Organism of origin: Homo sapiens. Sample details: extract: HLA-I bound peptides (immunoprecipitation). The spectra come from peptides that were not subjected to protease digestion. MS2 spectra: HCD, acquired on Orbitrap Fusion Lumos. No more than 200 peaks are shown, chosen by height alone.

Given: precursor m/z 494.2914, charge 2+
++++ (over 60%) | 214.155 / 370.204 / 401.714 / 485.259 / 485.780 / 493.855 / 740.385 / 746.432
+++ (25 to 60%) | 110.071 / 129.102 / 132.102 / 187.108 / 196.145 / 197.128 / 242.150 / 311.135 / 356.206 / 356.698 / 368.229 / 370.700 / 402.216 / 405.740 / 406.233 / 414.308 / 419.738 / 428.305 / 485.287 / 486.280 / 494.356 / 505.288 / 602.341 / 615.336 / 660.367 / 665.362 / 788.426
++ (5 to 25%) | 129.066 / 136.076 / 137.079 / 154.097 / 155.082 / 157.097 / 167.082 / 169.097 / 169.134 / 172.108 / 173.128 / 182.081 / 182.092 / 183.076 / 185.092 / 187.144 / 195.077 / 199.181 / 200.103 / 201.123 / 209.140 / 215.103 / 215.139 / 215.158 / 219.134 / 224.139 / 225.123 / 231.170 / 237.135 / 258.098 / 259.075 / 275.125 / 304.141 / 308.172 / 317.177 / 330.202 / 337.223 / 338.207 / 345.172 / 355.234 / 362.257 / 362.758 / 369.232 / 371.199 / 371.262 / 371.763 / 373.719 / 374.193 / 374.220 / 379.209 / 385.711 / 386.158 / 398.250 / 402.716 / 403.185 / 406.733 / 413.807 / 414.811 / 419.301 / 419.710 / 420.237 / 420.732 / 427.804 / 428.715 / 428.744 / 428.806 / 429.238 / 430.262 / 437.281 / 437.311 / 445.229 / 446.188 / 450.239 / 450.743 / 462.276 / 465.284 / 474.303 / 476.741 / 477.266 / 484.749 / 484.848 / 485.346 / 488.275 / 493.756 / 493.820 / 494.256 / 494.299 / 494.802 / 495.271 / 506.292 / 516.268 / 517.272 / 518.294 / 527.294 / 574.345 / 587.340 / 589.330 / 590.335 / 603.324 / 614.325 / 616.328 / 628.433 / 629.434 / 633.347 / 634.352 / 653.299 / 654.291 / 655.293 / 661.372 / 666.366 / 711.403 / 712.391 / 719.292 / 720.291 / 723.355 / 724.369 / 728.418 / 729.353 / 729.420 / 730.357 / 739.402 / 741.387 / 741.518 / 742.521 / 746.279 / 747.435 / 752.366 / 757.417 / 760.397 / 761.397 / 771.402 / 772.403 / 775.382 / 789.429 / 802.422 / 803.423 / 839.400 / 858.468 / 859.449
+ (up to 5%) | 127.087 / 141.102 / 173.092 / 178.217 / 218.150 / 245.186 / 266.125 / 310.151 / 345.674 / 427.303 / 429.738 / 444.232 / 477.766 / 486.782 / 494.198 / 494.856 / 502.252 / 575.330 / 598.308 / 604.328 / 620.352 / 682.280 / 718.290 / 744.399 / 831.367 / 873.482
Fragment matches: imm. H 110.07; y1 132.10; a2 214.16; a2 M+1 215.16; b2-H2O 224.14; b2-NH3 225.12; y2 231.17; b2 242.15; y5^2 317.18; b3-H2O 337.22; b3-NH3 338.21; b3 355.23; y3 368.23; y3 M+1 369.23; b6-H2O^2 370.20; y6^2 373.72; int HHV 374.19; y6^2 M+1 374.22; b6^2 379.21; int QHH 403.19; b7-H2O^2 419.74; b7-H2O^2 M+1 420.24; b7^2 428.74; y7^2 430.26; b4-H2O 465.28; p-H2O^2 485.29; p-NH3^2 485.78; p-NH3^2 M+1 486.28; p-NH3^2 M+2 486.78; int QHHV 502.25; y4 505.29; y4 M+1 506.29; int LQHH 516.27; int LQHH M+1 517.27; b5-H2O 602.34; b5-NH3 603.32; b5-NH3 M+1 604.33; b5 620.35; y5 633.35; y5 M+1 634.35; a6 729.42; b6-H2O 739.40; b6-NH3 740.39; b6-NH3 M+1 741.39; y6 746.43; y6 M+1 747.44; b6 757.42
Top candidate: QILQHHVL
Probability correct: 0.99
Mods: none
Molecular formula: C45H74N14O11
Matched intensity: 33%
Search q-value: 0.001
Organism: Homo sapiens
Measured neutral mass: 986.568 Da
Order not shown by the fragments: none